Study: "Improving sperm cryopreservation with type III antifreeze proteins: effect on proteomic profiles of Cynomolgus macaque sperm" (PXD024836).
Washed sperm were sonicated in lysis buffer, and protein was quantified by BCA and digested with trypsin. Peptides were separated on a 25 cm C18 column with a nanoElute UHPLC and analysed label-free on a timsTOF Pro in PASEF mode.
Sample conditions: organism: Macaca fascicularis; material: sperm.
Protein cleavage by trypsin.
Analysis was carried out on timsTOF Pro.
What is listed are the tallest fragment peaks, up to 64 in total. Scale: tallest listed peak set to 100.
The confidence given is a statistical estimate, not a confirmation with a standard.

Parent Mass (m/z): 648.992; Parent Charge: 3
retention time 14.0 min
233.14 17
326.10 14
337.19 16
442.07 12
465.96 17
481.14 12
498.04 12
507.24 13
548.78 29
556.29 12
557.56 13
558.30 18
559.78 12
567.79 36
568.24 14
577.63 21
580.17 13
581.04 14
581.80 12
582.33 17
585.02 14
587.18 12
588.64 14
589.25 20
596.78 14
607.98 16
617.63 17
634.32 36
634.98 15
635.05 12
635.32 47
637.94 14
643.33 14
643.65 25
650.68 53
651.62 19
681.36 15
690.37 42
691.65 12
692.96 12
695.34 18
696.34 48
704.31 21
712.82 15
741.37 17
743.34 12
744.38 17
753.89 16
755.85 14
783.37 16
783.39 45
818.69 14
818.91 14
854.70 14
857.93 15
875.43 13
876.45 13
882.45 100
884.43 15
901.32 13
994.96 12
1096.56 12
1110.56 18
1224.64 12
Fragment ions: no assignments
Top hit: no reliable match
Precursor neutral mass: 1943.954 Da